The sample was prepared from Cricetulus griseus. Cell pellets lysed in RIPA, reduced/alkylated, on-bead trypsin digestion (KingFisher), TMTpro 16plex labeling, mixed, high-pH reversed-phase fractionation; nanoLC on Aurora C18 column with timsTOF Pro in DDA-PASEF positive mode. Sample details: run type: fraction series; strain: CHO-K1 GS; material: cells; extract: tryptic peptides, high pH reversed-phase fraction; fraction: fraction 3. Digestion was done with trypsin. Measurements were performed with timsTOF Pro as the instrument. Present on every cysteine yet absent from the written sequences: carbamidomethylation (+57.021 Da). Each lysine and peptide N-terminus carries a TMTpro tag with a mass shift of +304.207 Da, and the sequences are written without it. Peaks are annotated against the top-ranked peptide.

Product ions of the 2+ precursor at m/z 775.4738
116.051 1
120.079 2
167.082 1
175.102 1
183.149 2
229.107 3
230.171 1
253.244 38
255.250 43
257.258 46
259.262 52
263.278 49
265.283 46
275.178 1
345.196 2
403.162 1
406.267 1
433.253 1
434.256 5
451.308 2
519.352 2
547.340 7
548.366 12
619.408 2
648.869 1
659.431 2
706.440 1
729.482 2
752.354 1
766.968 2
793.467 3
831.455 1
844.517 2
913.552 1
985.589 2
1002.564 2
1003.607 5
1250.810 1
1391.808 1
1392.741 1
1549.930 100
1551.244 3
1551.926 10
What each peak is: 548.366 y2, 619.408 y3, 706.440 y4, 793.467 y5, 1003.607 y7, 434.256 b1, 547.340 b2, 985.589 y7-H2O, 766.968 prec-NH3++, 1549.930 prec
Rank 1: EIPLSSAPK
Reliability: 90%
Calculated monoisotopic mass: 1548.9372 Da
Explained intensity: 30%
Cleavages seen: 6 of 8
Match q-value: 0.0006
Observed mass: 1548.933 Da
Order not shown by the fragments: P3-L4, P8-K9